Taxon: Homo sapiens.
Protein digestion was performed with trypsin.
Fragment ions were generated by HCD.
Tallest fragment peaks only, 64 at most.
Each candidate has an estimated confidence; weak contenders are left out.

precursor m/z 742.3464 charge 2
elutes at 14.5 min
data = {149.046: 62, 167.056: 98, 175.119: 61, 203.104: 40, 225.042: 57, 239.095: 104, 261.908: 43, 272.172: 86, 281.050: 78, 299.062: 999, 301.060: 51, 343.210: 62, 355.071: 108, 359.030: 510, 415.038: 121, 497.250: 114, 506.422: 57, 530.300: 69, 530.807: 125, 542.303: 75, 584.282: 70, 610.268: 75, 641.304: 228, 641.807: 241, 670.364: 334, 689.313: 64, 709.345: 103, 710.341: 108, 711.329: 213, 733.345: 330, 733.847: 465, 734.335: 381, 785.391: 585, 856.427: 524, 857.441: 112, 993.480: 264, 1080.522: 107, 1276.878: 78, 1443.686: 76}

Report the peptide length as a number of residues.
Residues: 15.

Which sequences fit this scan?
TTNSSHAN[Deamidated]GAAQAPR
Match probability: 99%

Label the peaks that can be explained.
175.12 y1, 203.10 b2, 272.17 y2, 343.21 y3, 497.25 y10 2+, 542.30 y5, 584.28 y12 2+, 610.27 b6-H2O, 641.30 y13 2+, 641.81 y13 2+ isotope, 670.36 y7, 733.35 precursor-H2O 2+, 733.85 precursor-NH3 2+, 785.39 y8, 856.43 y9, 993.48 y10, 1080.52 y11

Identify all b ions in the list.
b2.